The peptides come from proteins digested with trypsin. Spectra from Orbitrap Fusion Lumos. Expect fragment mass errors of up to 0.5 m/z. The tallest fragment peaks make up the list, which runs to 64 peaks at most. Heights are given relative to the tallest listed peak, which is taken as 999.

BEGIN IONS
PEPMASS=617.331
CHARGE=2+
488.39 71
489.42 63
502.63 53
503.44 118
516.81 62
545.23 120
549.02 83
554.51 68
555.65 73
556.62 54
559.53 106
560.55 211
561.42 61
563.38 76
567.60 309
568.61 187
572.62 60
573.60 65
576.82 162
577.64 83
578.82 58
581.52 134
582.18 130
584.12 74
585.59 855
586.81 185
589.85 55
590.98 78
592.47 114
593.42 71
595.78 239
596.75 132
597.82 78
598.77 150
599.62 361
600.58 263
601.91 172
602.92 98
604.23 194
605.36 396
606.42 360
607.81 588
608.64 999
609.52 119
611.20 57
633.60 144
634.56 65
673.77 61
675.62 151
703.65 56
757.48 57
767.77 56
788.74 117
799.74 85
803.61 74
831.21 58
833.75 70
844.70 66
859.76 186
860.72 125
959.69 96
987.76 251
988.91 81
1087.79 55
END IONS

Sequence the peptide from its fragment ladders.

Precursor at m/z 617.331 and 2+, hence neutral mass 1232.647 Da.

y fragments, read from the C-terminus, starting with one water and one proton (19.018):
y 560.55: +541.53 = residues left unassigned
y 675.62: +115.07 = D
y 788.74: +113.12 = L/I
y 859.76: +71.02 = A
y 987.76: +128.00 = K/Q
What remains between the final y ion and the whole peptide (MH+)? 245.89 = a gap consistent with D + M, or F + V, or M(+15.99) + V

b series from the N-terminal end, starting value H+ (1.007):
b 559.53: +558.52 = residues left unassigned
b 844.70: +285.17 = a gap consistent with E + R, or V + W
b 959.69: +114.99 = D
b 1087.79: +128.10 = K/Q
End of the b ladder to MH+ - H2O: 127.85 = K/Q

Between the cleavages of b 844.70 and y 560.55, by the precursor mass: 170.59 = a gap consistent with A + V, or G + L/I, or G + N

These singly charged ions give only part of the sequence: <gap 245.89>(K/Q)ALD<gap 170.59>D(K/Q)(K/Q). I and L are not distinguished.

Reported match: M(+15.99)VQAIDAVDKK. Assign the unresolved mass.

245.89 = M(+15.99)V (calculated 246.104)
170.59 = AV (calculated 170.106)
Peptide mass: 1232.643 Da (calculated).

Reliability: 99%
Peak labels: 608.64 -> precursor-H2O++, 987.76 -> y9+, 560.55 -> y5+, 859.76 -> y8+, 675.62 -> y6+, 860.72 -> y8+ isotope, 788.74 -> y7+, 559.53 -> b5+, 959.69 -> b9+, 988.91 -> y9+ isotope, 844.70 -> b8+, 561.42 -> y5+ isotope, 1087.79 -> b10+